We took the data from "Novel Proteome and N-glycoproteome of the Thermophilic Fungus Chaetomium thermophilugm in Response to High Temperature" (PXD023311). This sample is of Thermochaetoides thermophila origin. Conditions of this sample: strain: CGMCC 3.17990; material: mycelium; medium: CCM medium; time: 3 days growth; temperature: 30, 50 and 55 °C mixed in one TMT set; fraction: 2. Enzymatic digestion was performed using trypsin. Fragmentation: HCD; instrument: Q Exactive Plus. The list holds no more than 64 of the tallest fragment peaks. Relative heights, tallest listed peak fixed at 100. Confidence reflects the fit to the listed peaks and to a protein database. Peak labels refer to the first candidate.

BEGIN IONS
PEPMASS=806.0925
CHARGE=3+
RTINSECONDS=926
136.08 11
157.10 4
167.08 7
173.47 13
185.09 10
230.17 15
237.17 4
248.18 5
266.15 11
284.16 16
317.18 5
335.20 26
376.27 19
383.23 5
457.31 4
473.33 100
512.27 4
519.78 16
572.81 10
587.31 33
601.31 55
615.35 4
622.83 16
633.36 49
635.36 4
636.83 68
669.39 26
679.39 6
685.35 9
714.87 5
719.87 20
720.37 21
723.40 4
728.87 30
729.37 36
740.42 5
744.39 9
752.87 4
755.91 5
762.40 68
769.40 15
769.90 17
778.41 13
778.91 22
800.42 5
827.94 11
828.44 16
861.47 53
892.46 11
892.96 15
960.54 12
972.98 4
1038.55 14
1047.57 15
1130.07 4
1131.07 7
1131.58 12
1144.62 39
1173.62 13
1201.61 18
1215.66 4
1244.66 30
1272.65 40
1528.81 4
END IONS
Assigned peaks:
136.08: Imm-Y
157.10: internal PS-CO
167.08: internal PS-H2O
185.09: internal PS
230.17: cleaved tag
237.17: y2^2
266.15: internal PSV-H2O
284.16: internal PSV
317.18: y3^2
335.20: b4^2
376.27: y1
383.23: internal PSVV
457.31: b2
473.33: y2
512.27: internal PSVVE
519.78: b9^2
572.81: y8^2
601.31: b10^2
615.35: y3-H2O
633.36: y3
636.83: b11^2
669.39: b4
685.35: b12^2
719.87: b13-H2O^2
720.37: b13-H2O^2+i
723.40: b5-NH3
728.87: b13^2
729.37: b13^2+i
740.42: b5
744.39: y4-H2O
762.40: y4
769.40: b14-H2O^2
769.90: b14-H2O^2+i
778.41: b14^2
778.91: b14^2+i
800.42: p-NH3^3
827.94: b15^2
828.44: b15^2+i
861.47: y5
892.46: b16^2
892.96: b16^2+i
960.54: y6
1038.55: b9
1047.57: y7
1144.62: y8
1173.62: a10
1201.61: b10
1215.66: y9
1244.66: a11
1272.65: b11
Assignment: (tmt)-ARPDAPSGGYAPSVVEC(cam)PK(tmt)
Assignment confidence: almost certain
Modified residues: a TMT 6/10/11-plex tag on the N-terminus, carbamidomethylation on C17 and a TMT 6/10/11-plex tag on K19 | Elemental formula: C100[13C]8H172N26[15N]2O32S | Mass error: -2.7 ppm | Neutral mass: 2415.256 Da | Residues whose order the peaks leave open: A1-R2, P3-D4, P6-G9